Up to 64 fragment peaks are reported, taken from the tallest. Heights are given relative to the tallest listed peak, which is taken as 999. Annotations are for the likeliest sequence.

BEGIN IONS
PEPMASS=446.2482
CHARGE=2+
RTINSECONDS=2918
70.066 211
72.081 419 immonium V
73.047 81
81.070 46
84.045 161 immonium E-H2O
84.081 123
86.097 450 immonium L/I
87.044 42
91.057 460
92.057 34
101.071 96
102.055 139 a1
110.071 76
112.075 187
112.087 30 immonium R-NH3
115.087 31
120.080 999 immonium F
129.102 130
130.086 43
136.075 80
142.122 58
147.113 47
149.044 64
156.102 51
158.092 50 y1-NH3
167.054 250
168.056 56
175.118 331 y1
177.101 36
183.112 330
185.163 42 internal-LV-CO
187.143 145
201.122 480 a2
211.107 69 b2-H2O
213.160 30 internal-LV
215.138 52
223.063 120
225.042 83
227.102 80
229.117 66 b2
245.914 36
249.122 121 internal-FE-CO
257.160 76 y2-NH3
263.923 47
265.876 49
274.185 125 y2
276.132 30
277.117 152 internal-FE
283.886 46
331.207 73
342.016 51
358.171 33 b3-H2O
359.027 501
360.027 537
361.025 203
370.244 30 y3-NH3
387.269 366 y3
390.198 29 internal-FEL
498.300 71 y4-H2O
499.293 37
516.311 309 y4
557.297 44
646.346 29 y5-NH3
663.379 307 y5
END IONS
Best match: EVFELVR
Confidence in the match: 0.99
Chemical formula: C41H66N10O12; Error: -4.8 ppm; Cleavages seen: 5 of 6; Taxon: Nitrospira moscoviensis

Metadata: The sample analysed here came from Nitrospira moscoviensis. Recorded for this sample: run type: fraction series; strain: M-1; genome: NZ_CP011801.1; material: cells; medium: NOB mineral salts medium with nitrite; setting: membrane bioreactor, steady state; extract: soluble protein fraction, high pH reversed-phase fractionated; fraction: high pH fraction 3. Protein digestion was performed with trypsin. The peptides were measured on Q Exactive.